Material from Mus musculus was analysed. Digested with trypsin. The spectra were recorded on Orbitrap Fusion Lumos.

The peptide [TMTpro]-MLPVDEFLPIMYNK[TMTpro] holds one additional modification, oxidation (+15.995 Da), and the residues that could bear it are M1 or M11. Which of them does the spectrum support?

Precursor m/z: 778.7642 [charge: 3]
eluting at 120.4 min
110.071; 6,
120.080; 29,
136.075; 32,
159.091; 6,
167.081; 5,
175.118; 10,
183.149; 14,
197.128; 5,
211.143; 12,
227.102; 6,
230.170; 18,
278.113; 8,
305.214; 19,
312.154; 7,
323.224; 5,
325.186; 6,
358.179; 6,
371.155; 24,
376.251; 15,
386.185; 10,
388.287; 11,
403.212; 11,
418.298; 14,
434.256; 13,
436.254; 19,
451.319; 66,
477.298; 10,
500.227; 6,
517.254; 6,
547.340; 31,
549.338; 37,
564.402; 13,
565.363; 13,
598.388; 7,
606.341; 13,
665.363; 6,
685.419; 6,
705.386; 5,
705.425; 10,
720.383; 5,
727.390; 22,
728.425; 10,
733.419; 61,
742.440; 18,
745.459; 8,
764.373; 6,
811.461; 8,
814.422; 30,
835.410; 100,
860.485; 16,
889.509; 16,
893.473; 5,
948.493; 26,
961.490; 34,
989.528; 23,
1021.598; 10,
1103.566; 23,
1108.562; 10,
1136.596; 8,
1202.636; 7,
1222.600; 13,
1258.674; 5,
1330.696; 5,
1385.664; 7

The assignment to M11 agrees with b1 at 436.254, b2 at 549.338 and b6 at 989.528, while the assignment to M1 does not. M11 carries the modification: [TMTpro]-MLPVDEFLPIM[Oxidation]YNK[TMTpro].

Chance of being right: 99%
Fragment matches: y1 (451.32) | y2 (565.36) | y3 (728.43) | y12++ (893.47) | b1 (436.25) | b2 (549.34) | b4 (745.46) | b5 (860.49) | b6 (989.53) | b7 (1136.60) | y4-CH4SO (811.46) | y6-CH4SO (1021.60) | PVD internal (312.15) | PIM[Oxidation] internal (358.18) | immonium F (120.08) | immonium Y (136.08) | cleaved tag (305.21)
Likely also present: [TMTpro]-ATENDIYNFFSPLNPMR/3 at m/z 778.39, with y1 (175.12) | y3 (403.21) | b2 (477.30) | y4 (517.25) | b3 (606.34) | b4 (720.38) | y6 (727.39) | y7 (814.42) | b5 (835.41) | b6 (948.49) | y8 (961.49) | y9 (1108.56) | y10 (1222.60) | y11 (1385.66)